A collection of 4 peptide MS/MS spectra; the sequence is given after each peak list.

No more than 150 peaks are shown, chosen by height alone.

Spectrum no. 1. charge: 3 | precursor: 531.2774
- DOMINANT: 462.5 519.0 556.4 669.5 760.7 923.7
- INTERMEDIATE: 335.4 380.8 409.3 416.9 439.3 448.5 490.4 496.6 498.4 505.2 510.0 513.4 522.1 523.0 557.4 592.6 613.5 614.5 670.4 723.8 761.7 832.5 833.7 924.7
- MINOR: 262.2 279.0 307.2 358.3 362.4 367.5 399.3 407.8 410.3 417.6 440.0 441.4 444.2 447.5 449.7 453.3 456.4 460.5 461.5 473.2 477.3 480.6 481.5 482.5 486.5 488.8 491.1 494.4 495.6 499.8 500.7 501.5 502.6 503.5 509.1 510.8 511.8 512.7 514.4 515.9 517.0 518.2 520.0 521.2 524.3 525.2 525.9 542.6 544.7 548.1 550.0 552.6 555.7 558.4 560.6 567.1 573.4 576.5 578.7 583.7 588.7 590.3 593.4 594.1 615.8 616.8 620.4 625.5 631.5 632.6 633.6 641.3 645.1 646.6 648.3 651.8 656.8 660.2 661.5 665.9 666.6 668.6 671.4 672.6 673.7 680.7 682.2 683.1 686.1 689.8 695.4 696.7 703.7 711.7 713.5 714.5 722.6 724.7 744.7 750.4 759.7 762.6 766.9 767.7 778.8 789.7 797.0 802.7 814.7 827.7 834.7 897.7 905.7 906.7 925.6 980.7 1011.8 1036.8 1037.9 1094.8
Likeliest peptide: REIVDFYIFFDK (high, 99%)
Precursor error: +1.3 ppm; Order taken from the database: R1-I3, F10-D11
Annotated peaks: 556.4 y4; 519.0 b8^2; 669.5 y5; 462.5 b7^2; 760.7 b6; 923.7 b7; 592.6 b9^2; 924.7 b7 13C; 613.5 b5; 557.4 y4 13C; 416.9 y6^2; 832.5 y6; 670.4 y5 13C; 335.4 y5^2; 409.3 y3; 761.7 b6 13C; 510.0 b8-18^2; 490.4 y7^2; 380.8 b6^2; 723.8 b11^2; 498.4 b4; 614.5 b5 13C; 410.3 y3 13C; 399.3 b3

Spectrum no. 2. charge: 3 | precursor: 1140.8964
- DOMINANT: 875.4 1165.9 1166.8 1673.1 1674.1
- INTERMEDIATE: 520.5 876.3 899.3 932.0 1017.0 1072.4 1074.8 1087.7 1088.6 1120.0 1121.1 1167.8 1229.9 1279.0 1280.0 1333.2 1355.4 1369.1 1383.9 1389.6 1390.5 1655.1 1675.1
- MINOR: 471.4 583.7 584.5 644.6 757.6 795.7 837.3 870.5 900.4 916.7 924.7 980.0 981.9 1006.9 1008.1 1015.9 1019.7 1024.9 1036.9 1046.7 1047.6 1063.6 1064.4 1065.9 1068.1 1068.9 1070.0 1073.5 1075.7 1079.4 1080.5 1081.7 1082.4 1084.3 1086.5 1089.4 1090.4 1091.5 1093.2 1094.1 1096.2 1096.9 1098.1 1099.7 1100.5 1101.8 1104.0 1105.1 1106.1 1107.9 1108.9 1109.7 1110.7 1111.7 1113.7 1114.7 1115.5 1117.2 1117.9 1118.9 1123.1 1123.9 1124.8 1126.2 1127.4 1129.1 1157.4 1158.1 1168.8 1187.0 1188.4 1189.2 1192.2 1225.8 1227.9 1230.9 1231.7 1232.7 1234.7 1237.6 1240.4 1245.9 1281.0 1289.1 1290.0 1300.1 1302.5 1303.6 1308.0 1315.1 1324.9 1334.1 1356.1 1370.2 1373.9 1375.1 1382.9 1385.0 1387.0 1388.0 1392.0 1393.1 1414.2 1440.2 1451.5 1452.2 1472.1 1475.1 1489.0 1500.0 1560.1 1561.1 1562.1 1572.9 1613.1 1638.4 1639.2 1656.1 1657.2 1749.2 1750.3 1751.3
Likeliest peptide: TTEQAILSDSAQQDALPMEILPSGEFQPLYK (high, 99%)
Precursor error: -3.9 ppm; Order taken from the database: T1-I6, S8-S10, P17-E19, F26-Q27, P28-K31
Annotated peaks: 1165.9 y10; 875.4 y15^2; 1673.1 b16; 1166.8 y10 13C; 1674.1 b16 13C; 1279.0 y11; 1072.4 b20^2; 1389.6 y25^2; 932.0 y16^2; 1280.0 y11 13C; 1120.0 b21-18^2; 520.5 y4; 1655.1 b16-18; 1373.9 b13; 1392.0 y12; 1749.2 y15; 1750.3 y15 13C; 1117.9 b11; 1245.9 b12; 1656.1 b16-18 13C; 981.9 y8; 1393.1 y12 13C; 757.6 b7; 1046.7 b10; 1068.9 y9; 644.6 b6; 1118.9 b11 13C; 1489.0 b14; 795.7 y6; 924.7 y7; 1047.6 b10 13C

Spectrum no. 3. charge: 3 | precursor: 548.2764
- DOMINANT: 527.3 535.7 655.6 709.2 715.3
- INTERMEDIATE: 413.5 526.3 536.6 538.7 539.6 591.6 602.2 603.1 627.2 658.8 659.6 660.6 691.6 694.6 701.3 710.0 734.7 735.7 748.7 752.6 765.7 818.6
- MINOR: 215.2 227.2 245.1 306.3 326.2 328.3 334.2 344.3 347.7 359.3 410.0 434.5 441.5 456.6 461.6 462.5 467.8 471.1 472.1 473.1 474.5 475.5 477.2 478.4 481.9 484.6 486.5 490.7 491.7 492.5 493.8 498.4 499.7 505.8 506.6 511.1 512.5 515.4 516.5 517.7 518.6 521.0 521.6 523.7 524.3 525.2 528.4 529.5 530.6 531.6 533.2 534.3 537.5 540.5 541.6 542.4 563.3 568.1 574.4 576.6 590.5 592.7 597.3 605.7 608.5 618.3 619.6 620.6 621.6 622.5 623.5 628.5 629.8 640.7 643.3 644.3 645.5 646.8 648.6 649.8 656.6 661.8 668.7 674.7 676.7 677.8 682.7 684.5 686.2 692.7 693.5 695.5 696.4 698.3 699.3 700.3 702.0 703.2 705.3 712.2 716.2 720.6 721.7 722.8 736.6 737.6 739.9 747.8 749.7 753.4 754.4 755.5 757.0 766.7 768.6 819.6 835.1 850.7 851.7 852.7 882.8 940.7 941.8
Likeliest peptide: M(ox)WGALQDMPHLLSK (fairly high, 90%)
Precursor error: +4.0 ppm; Order taken from the database: M1-W2, L5-D7, H10-K14
Annotated peaks: 655.6 y12^2; 694.6 y6; 413.5 y7^2; 591.6 y10^2; 748.7 y13^2 or b13^2; 627.2 y11^2; 818.6 b7; 695.5 y6 13C; 597.3 y5; 819.6 b7 13C; 334.2 b2

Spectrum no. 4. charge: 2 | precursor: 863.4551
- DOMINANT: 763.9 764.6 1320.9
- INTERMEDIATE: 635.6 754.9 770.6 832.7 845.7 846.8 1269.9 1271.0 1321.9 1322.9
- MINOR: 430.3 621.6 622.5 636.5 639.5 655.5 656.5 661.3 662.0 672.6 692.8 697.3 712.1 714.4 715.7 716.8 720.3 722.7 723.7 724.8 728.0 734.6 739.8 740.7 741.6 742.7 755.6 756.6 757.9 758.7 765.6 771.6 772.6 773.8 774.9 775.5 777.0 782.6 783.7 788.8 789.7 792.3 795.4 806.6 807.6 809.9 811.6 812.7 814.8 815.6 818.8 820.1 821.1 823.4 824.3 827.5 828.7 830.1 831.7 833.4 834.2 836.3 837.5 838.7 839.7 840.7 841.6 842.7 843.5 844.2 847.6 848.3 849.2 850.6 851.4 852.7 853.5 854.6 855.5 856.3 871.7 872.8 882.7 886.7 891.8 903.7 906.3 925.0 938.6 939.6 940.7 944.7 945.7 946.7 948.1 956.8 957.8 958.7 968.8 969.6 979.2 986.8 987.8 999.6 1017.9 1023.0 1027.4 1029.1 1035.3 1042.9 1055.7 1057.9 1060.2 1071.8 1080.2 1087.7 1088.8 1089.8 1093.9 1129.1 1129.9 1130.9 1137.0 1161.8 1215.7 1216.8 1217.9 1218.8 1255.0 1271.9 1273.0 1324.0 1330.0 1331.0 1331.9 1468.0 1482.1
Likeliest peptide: TVPVLETDTPQDLAAR (high, 99%)
Precursor error: +0.7 ppm; Order taken from the database: T1-V2, P3-L5, P10-R16
Annotated peaks: 763.9 y14^2; 754.9 y14-18^2; 770.6 y7; 1087.7 y10; 986.8 y9; 837.5 b8-18; 1216.8 y11; 1217.9 y11 13C; 956.8 b9; 838.7 b8-18 13C; 957.8 b9 13C; 639.5 b6; 722.7 b7-18; 621.6 b6-18; 938.6 b9-18; 871.7 y8

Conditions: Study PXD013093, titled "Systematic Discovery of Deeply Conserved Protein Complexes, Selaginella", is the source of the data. Organism(s): Selaginella moellendorffii. Proteolysis: trypsin. The peptides were measured on Orbitrap Fusion Lumos. MS2 resolution: low (0.5 m/z tolerance).